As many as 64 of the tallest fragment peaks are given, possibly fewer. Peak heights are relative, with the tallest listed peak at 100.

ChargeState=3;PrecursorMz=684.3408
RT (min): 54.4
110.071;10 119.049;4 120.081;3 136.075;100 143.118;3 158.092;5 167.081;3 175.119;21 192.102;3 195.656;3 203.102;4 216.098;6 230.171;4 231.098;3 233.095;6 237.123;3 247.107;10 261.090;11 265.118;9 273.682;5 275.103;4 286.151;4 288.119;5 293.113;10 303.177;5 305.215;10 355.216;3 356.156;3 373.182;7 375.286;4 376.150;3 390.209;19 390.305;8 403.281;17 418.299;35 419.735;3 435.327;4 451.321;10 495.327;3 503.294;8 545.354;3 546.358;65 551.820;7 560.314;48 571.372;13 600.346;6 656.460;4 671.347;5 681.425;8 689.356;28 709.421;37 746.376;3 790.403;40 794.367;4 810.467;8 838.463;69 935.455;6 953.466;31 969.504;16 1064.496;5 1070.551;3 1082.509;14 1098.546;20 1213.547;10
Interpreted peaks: y1 +R 175.119 | y2 +Q 303.177 | y3 +S 390.209 | y4 +I 503.294 | y5 +G 560.314 | y6 +E 689.356 | y7 +T 790.403 | y8 +Y 953.466 | y9 +E 1082.509 | y10 +M 1213.547 | b1 +(+304.21)-I 418.299 | b2 +Q 546.358 | b3 +Y 709.421 | b4 +E 838.463 | b5 +M 969.504 | b6 +E 1098.546 | y1-NH3 158.092 | y2-NH3 286.151 | y3-NH3 373.182 | y6-H2O 671.347 | y8-H2O 935.455 | y9-H2O 1064.496 | a1 390.305 | a3 681.425 | a4 810.467 | a6 1070.551 | internal TE-CO 203.102 | internal SQ 216.098 | internal TE 231.098 | internal EM-CO 233.095 | internal YT-CO 237.123 | internal YT-H2O 247.107 | internal EM 261.090 | internal YT 265.118 | internal YE-H2O 275.103 | internal TEG 288.119 | internal YE 293.113 | imm Y 136.075 | tag ion 305.215
Suggested sequence: (+304.21)-IQYEMEYTEGISQR (0.99)
PTMs: a TMTpro tag on the N-terminus; Formula: C83[13C]7H140N20[15N]2O30S; Precursor mass error: +0.2 ppm; Order taken from the database: none

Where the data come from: The sample was prepared from Homo sapiens. Conditions of this sample: material: cells. For digestion, trypsin was used. For these spectra the fragmentation method was HCD.